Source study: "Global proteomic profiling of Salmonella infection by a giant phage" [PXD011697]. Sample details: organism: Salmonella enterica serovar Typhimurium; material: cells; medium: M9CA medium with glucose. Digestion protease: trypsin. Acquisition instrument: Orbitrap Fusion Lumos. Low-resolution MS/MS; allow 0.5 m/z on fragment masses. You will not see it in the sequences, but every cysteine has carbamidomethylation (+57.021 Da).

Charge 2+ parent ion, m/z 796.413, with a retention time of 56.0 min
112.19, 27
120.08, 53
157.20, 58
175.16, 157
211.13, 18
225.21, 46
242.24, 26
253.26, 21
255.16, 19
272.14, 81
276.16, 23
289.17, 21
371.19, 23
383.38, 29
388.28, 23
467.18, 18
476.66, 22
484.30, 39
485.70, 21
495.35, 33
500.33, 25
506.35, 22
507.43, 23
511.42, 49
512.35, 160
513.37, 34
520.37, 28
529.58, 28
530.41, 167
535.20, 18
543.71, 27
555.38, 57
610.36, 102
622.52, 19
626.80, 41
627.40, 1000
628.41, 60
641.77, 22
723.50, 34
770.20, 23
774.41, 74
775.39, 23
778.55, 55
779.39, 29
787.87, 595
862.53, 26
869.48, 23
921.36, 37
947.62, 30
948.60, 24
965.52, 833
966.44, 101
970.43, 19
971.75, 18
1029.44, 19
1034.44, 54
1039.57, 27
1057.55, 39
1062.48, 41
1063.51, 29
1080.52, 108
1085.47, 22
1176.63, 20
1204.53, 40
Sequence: RLLEN(deam)GANTSFVNR
Chance of being right: 99%
Mods: deamidation on N5; Formula: C67H110N22O23; Explained intensity: 76%; Cleavages seen: 9 of 13; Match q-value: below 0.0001; Neutral mass: 1590.811 Da
Annotation:
120.08  immonium F
157.20  y1-H2O+
175.16  y1+
242.24  a2+
253.26  b2-NH3+
272.14  y2-NH3+
289.17  y2+
371.19  y3-NH3+
383.38  b3+
388.28  y3+
484.30  a4+
495.35  b4-NH3+
512.35  b4+
513.37  b4+ 13C
610.36  b5-NH3+
627.40  b5+
628.41  b5+ 13C
723.50  y6+
787.87  parent-H2O++
869.48  b8+
965.52  y9+
966.44  y9+ 13C
970.43  b9+
1039.57  b10-H2O+
1057.55  b10+
1062.48  y10-H2O+
1080.52  y10+
1204.53  b11+